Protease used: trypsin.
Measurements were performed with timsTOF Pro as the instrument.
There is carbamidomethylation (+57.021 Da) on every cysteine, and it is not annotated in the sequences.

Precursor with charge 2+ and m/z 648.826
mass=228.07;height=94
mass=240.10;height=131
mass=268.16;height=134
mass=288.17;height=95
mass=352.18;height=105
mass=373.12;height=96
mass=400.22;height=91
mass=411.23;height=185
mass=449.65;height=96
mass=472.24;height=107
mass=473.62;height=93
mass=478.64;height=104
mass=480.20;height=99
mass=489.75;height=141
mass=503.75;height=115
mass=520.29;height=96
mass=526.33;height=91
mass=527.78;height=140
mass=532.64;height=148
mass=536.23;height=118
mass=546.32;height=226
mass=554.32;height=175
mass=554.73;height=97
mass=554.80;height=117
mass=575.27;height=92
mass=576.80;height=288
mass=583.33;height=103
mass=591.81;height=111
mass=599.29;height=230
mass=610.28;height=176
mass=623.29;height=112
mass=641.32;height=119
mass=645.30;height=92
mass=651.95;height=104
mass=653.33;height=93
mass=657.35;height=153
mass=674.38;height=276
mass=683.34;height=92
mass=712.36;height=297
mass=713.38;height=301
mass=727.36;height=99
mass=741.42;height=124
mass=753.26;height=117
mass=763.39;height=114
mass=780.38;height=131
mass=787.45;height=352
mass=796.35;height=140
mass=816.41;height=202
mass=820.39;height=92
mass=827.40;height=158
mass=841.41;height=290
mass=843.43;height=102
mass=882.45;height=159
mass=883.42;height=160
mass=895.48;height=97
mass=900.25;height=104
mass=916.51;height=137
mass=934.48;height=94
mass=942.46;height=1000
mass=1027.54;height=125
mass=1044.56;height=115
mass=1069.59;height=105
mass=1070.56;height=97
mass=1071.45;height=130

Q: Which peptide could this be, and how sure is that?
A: SGPLTELEHWK [0.99]

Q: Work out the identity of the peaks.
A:
| m/z | ion |
|---|---|
| 576.80 | y9++ |
| 599.29 | y4 |
| 712.36 | y5 |
| 827.40 | b8 |
| 841.41 | y6 |
| 942.46 | y7 |

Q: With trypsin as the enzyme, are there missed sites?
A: None present.

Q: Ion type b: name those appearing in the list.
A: b8.

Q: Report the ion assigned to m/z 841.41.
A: Ion: y6. m/z: 841.41. Corresponds to the last 6 residues (ELEHWK), charge 1+.

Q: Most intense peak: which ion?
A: For m/z 942.46, the assignment is y7: the last 7 residues (TELEHWK), charge 1+.